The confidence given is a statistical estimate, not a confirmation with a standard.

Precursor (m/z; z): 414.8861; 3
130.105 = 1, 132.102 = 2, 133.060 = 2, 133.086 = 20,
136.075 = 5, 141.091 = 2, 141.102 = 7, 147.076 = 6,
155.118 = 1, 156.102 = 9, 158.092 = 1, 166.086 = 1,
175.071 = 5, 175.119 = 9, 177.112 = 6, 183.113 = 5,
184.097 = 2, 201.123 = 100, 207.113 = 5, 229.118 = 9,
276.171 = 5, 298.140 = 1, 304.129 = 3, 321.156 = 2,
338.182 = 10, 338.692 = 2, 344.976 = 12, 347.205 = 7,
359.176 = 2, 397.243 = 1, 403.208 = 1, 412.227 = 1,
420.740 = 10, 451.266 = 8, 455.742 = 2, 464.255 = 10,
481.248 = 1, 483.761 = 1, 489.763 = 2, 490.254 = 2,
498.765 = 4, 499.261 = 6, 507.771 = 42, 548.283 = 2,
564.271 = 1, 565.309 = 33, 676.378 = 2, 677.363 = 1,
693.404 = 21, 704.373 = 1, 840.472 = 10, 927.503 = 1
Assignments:
  175.119 y1 +R
  338.182 y2 +Y
  451.266 y3 +I
  565.309 y4 +N
  693.404 y5 +K
  347.205 y5(2+)
  840.472 y6 +F
  420.740 y6(2+)
  927.503 y7 +S
  464.255 y7(2+)
  507.771 y8(2+) +S
  229.118 b2 +DI
  158.092 y1-NH3
  321.156 y2-NH3
  548.283 y4-NH3
  676.378 y5-NH3
  338.692 y5-NH3(2+)
  412.227 y6-NH3(2+)
  455.742 y7-NH3(2+)
  498.765 y8-H2O(2+)
  499.261 y8-NH3(2+)
  298.140 b3-H2O
  201.123 a2
  147.076 int SS-CO
  175.071 int SS
  276.171 int FK
  136.075 immonium Y
Best candidate: DISSFKNIYR
Conf.: 0.99
Other possibilities: -
Precursor mass error: -3.2 ppm; Explained intensity: 77%; Cleavages seen: 8 of 9; Precursor neutral mass: 1241.636 Da; Order taken from the database: D1-I2

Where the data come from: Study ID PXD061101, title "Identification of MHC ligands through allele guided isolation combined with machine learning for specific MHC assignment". Species: Homo sapiens. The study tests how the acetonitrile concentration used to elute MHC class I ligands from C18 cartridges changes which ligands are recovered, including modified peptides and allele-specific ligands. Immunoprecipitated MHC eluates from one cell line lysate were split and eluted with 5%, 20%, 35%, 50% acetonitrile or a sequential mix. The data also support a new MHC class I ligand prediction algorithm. Recorded for this sample: strain: LP-1; material: cell line MHC class I immunopeptides; extract: 20% acetonitrile C18 elution. Undigested sample; no protease applied. Instrument: Q Exactive, HCD.